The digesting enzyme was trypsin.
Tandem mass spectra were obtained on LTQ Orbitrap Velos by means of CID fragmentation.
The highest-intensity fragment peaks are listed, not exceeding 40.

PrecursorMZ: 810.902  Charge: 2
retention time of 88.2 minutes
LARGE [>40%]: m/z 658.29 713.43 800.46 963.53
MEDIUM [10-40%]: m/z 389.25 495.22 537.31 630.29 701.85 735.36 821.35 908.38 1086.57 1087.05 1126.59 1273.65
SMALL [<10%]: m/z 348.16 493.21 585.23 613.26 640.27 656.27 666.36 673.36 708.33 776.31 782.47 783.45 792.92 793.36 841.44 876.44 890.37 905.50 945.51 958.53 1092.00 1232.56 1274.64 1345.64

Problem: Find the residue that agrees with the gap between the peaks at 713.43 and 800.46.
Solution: Subtraction gives 87.03, which matches the residue mass of serine (S) (87.03).

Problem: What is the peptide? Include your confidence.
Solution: {"AFEFYYSPNLLTR": "99%"}

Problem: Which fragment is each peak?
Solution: 348.16: b3; 389.25: y3; 495.22: b4; 630.29: a5; 640.27: b5-H2O; 658.29: b5; 701.85: y11^2; 713.43: y6; 783.45: y7-NH3; 800.46: y7; 821.35: b6; 890.37: b7-H2O; 908.38: b7; 945.51: y8-H2O; 963.53: y8; 1126.59: y9; 1232.56: b10; 1273.65: y10; 1345.64: b11

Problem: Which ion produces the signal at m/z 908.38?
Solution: m/z 908.38 is identified as b7, representing the first 7 residues (AFEFYYS), charge 1+.